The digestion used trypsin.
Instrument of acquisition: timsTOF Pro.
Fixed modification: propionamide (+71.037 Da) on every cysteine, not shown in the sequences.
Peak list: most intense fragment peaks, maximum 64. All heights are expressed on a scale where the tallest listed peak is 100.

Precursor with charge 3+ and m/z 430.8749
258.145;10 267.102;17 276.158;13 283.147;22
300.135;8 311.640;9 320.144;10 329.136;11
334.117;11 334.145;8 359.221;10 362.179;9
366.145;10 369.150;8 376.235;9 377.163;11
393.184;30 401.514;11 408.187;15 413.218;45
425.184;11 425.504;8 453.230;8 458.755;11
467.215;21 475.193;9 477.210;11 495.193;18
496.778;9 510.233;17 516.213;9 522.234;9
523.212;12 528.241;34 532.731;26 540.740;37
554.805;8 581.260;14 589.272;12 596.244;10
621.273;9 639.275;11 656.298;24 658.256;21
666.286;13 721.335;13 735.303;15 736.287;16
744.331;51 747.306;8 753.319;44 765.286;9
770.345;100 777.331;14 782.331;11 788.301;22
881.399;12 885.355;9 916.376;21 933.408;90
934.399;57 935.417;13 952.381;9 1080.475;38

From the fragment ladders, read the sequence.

The neutral mass calculated from the precursor m/z 430.8749 and charge 3+ is 1289.603 Da.

We read the y series from the C-terminus, starting from water plus a proton (19.018):
y2 276.158: +257.140 = a gap that fits E + K, or R + T (order open)
y3 413.218: +137.060 = H
y4 528.241: +115.023 = D
y5 656.298: +128.057 = Q
y6 770.345: +114.047 = N
y7 933.408: +163.063 = Y
y8 1080.475: +147.067 = F
Subtracting the last y ion from MH+: 210.14 = a gap that fits L/I + P (order open)

These steps get as far as [210.14 Da]FYNQDH[257.140 Da], leaving the gaps open.

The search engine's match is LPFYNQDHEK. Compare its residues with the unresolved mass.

210.14 Da is LP, whose residues add up to 210.137.
257.140 Da is EK, whose residues add up to 257.138.
Its calculated mass is 1289.604 Da, and the precursor gives 1289.603.

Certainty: 0.99
Peak annotations:
m/z 258.145: y2-H2O
m/z 276.158: y2
m/z 320.144: y5-NH3++
m/z 377.163: y6-NH3++
m/z 393.184: y9+++
m/z 413.218: y3
m/z 425.184: internal-FYN
m/z 467.215: y7++
m/z 495.193: internal-NQDH
m/z 510.233: y4-H2O
m/z 522.234: internal-PFYN
m/z 528.241: y4
m/z 540.740: y8++
m/z 589.272: y9++
m/z 639.275: y5-NH3
m/z 656.298: y5
m/z 753.319: y6-NH3
m/z 770.345: y6
m/z 916.376: y7-NH3
m/z 933.408: y7
m/z 1080.475: y8